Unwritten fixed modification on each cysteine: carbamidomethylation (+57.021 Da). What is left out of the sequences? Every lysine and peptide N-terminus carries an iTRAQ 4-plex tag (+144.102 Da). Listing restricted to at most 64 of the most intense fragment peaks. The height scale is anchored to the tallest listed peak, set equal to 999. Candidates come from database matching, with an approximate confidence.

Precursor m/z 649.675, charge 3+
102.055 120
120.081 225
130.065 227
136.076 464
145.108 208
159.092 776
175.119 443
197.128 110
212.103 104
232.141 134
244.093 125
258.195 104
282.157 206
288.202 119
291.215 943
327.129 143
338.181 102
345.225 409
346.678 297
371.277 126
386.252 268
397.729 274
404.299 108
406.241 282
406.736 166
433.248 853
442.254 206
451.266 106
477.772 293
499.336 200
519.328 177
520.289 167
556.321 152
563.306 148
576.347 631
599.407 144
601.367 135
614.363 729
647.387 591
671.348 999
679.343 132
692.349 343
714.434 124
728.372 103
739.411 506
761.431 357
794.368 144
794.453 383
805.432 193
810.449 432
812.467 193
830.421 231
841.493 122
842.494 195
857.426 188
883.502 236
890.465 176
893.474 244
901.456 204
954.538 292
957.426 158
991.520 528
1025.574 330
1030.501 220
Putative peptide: SLPNDWVTENPVLYR
Match confidence: 99%
Other contenders: none close
Theoretical neutral mass: 1946.0020 Da; Backbone bonds with an ion: 12 of 14; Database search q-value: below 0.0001
Annotated peaks:
175.119  y1
338.181  y2
451.266  y3
647.387  y5
761.431  y6
890.465  y7
991.520  y8
232.141  b1
345.225  b2
556.321  b4
671.348  b5
857.426  b6
327.129  internal PND
102.055  immonium E
136.076  immonium Y
159.092  immonium W
145.108  tag ion

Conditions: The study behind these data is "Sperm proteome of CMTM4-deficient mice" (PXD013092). The sample was sourced from Mus musculus. Cmtm4 knockout mice made by CRISPR-Cas9 show male infertility. Sperm proteins from pooled knockout and wild-type mice were compared by iTRAQ-labelled quantitative proteomics. Proteins were cut into peptides with trypsin. Data acquired on Q Exactive.